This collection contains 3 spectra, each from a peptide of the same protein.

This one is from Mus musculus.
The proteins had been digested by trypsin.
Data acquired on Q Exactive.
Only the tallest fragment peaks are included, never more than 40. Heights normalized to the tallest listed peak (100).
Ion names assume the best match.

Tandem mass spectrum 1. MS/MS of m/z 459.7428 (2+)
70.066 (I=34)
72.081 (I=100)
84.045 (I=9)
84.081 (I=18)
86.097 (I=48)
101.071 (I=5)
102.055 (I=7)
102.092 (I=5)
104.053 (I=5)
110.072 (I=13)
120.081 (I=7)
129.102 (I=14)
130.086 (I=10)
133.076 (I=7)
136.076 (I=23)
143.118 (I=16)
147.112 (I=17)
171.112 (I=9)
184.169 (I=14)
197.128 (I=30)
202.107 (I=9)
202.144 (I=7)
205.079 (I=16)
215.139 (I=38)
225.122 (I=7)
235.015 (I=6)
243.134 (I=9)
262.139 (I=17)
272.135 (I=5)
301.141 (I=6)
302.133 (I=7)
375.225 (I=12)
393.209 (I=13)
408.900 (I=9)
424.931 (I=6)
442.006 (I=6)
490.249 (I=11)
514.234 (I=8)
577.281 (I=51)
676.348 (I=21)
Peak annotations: 147.11 [y1], 262.14 [y2], 375.23 [y3], 490.25 [y4], 577.28 [y5], 676.35 [y6], 243.13 [b2], 129.10 [y1-H2O], 130.09 [y1-NH3], 225.12 [b2-H2O], 102.06 [a1], 215.14 [a2], 302.13 [int VSD], 72.08 [V immonium], 84.05 [E-H2O immonium], 84.08 [K-NH3 immonium], 86.10 [L/I immonium]
Possible identities: {"ELVSDLDK": "99%"}

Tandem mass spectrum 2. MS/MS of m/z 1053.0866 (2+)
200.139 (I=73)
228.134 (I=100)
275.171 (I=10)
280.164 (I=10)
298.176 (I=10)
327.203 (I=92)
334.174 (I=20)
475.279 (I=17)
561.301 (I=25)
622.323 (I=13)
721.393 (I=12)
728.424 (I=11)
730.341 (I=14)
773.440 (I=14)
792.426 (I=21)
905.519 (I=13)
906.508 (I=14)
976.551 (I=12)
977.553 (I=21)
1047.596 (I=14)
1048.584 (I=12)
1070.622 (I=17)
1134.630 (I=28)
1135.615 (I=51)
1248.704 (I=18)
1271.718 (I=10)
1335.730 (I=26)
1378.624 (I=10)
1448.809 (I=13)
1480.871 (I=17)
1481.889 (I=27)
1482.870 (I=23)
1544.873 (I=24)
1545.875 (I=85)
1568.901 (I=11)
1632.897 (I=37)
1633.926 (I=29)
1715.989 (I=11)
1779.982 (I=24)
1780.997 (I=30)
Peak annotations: 275.17 [y3], 475.28 [y5], 622.32 [y6], 721.39 [y7], 792.43 [y8], 905.52 [y9], 976.55 [y10], 1047.60 [y11], 1134.63 [y12], 1544.87 [y16], 228.13 [b2], 327.20 [b3], 561.30 [b5], 1070.62 [y12-CH4SO], 1480.87 [y16-CH4SO], 200.14 [a2], 280.16 [int SPL-H2O], 298.18 [int SPL], 334.17 [int VFS]
Possible identities: {"NIVFSPLSISAALAVM[Oxidation]SLGAK": "99%"}

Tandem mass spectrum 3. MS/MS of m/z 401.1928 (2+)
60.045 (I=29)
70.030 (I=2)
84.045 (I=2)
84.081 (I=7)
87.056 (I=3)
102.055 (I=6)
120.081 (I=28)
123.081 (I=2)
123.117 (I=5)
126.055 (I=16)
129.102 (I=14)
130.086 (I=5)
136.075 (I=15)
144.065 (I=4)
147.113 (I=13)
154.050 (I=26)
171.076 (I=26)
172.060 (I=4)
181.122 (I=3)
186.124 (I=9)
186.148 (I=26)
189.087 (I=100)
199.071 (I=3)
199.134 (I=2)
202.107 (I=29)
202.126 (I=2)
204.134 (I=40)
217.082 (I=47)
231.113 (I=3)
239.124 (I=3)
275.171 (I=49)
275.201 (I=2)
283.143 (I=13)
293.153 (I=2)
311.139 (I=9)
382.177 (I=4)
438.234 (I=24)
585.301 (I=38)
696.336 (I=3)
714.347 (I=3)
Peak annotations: 147.11 [y1], 204.13 [y2], 275.17 [y3], 438.23 [y4], 585.30 [y5], 293.15 [y5 2+], 714.35 [y6], 217.08 [b2], 129.10 [y1-H2O], 130.09 [y1-NH3], 186.12 [y2-H2O], 696.34 [y6-H2O], 199.07 [b2-H2O], 60.05 [a1], 189.09 [a2], 283.14 [int FY-CO], 311.14 [int FY], 382.18 [int FYA], 84.05 [E-H2O immonium], 84.08 [K-NH3 immonium], 102.06 [E immonium], 120.08 [F immonium], 136.08 [Y immonium]
Possible identities: {"SEFYAGK": "99%"}

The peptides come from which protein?
Serine protease inhibitor A3N (Serpina3n, Q91WP6).

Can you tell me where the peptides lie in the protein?
NIVFSPLSISAALAVMSLGAK (70-90), ELVSDLDK (192-199), SEFYAGK (227-233).

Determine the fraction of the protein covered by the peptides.
Coverage = 36/418 residues = 9%.